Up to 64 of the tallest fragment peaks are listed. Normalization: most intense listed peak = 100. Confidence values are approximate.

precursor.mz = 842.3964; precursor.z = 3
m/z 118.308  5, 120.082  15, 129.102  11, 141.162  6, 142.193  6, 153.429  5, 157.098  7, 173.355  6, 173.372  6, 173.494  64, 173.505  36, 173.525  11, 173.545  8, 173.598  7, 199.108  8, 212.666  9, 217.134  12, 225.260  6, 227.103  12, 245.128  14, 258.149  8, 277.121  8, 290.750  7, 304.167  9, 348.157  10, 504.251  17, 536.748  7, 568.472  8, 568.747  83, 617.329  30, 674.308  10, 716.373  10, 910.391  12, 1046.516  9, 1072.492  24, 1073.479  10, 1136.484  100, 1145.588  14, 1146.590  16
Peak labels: y9 1136.484 | y9^2 568.747 | b6 617.329 | b5 504.251 | imm. F 120.082 | internal-PF 245.128 | y7 910.391 | internal-PF-CO 217.134 | internal-PE 227.103 | a2 129.102 | internal-FEA 348.157 | b3 304.167 | b10 1046.516 | internal-FE 277.121 | internal-PE-CO 199.108 | y2-NH3 258.149 | y9-CH4SO^2 536.748 | b2 157.098
Likeliest peptide: GVFEAIVDQSPFVPEETM[Oxidation]EEQK
How sure: probable
Elemental formula: C111H169N25O40S | Explained intensity: 58% | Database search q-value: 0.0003 | From protein: Ribosomal RNA processing protein 1 homolog B (RRP1B, Q14684) | Position in protein: 215-236 | Organism: Homo sapiens | Residues whose order the peaks leave open: G1-V2, E4-A5, V7-S10, P11-V13, P14-E15, E16-K22

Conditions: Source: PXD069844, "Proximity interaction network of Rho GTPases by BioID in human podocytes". Sample: Homo sapiens. Sample details: material: immortalized podocytes, streptavidin pulldown; treatment: BioID bait Rac1; genotype: wild type. Protein digestion was performed with trypsin. Which instrument? Orbitrap Fusion.